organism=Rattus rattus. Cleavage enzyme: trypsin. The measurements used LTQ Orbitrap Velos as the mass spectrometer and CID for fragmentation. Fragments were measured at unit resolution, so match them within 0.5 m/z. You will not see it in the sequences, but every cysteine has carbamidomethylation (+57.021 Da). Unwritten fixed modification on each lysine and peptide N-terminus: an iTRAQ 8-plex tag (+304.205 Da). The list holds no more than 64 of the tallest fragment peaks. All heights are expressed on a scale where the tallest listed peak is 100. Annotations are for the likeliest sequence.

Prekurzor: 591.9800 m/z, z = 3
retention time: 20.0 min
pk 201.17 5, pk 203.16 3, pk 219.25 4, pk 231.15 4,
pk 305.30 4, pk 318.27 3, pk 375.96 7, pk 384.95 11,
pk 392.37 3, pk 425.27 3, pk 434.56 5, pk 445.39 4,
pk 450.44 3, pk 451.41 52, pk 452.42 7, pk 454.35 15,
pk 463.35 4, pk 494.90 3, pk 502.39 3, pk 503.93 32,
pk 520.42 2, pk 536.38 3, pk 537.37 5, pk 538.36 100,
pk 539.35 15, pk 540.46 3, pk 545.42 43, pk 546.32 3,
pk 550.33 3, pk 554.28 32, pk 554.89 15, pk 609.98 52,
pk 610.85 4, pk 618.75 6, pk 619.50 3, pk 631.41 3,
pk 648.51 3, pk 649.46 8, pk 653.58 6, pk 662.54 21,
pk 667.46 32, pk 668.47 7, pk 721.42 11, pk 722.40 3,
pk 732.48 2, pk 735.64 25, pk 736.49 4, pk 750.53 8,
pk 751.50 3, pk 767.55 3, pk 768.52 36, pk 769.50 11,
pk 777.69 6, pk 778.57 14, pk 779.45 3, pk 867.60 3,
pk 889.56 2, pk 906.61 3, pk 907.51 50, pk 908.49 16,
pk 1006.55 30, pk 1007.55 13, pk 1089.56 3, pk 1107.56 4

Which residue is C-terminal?
That is lysine (K).

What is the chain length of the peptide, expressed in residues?
It has 11 residues.

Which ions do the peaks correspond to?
{"y1": 451.41, "y2": 538.36, "y3": 667.46, "y4": 768.52, "y4(2+)": 384.95, "y5": 867.60, "y5(2+)": 434.56, "b1": 392.37, "b2": 463.35, "b4": 721.42, "b5": 778.57, "b6": 907.51, "b6(2+)": 454.35, "b7": 1006.55, "b7(2+)": 503.93, "b8": 1107.56, "b8(2+)": 554.28, "b10(2+)": 662.54, "y2-H2O": 520.42, "y3-H2O": 649.46, "y4-H2O": 750.53, "b8-H2O": 1089.56, "b8-H2O(2+)": 545.42, "b9-H2O(2+)": 609.98, "y1 13C": 452.42, "y2 13C": 539.35, "y3 13C": 668.47, "b4 13C": 722.40, "y4 13C": 769.50, "b5 13C": 779.45, "b6 13C": 908.49, "b7 13C": 1007.55}

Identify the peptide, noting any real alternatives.
SAEEGEVTESK (almost certain, 99%)

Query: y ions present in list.
y1, y2, y3, y4 and y5.

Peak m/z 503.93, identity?
What appears at m/z 503.93 is b7(2+), namely the first 7 residues (SAEEGEV), charge 2+.

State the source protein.
Tankyrase 1 binding protein 1 (Tnks1bp1, D3ZF26, Rattus norvegicus), residues 1642 to 1652.